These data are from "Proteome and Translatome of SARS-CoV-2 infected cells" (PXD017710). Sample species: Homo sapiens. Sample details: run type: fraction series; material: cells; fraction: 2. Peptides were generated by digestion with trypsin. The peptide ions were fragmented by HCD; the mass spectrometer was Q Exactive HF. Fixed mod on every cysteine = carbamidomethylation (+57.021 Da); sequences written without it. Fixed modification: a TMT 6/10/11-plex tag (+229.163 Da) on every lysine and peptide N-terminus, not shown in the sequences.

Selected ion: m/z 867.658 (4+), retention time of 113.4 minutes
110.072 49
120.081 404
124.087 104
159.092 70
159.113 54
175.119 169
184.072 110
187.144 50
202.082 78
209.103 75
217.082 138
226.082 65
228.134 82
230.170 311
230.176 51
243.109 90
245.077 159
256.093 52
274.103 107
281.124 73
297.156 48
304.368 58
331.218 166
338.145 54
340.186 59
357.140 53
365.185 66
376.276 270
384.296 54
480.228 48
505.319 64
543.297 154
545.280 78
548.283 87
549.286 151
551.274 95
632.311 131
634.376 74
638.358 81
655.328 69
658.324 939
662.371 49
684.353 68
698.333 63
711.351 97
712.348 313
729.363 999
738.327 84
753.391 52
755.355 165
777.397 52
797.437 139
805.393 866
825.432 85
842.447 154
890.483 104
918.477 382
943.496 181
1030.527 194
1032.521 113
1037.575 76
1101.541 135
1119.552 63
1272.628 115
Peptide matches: {"TPDDFLNSVDEMDTGDTINQSTLPSQQNR": 0.99}
Monoisotopic mass: 3466.5997 Da; Explained intensity: 70%; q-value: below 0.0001; Source protein: Transcriptional coactivator YAP1 (YAP1, P46937); Residues: 412-440; Taxon: Homo sapiens; Measured neutral mass: 3466.603 Da; Residues whose order the peaks leave open: P2-D3, V9-I18, N19-Q20, Q26-N28
Peak identities:
F immonium: 120.08
y(1): 175.12
int NS-H2O: 184.07
int NS: 202.08
int DT: 217.08
int LN: 228.13
whole tag: 230.17
int NQ: 243.11
int DE: 245.08
int DTG-H2O: 256.09
int DTG: 274.10
b(1): 331.22
y(6)^2: 365.19
b(3): 543.30
y(4): 545.28
y(5): 632.31
b(4): 658.32
y(12)-H2O^2: 684.35
y(6)-H2O: 711.35
y(6): 729.36
a(5): 777.40
b(5): 805.39
y(7): 842.45
a(6): 890.48
b(6): 918.48
y(8): 943.50
y(9): 1030.53
b(7): 1032.52
b(8)-H2O: 1101.54
b(8): 1119.55
y(11): 1272.63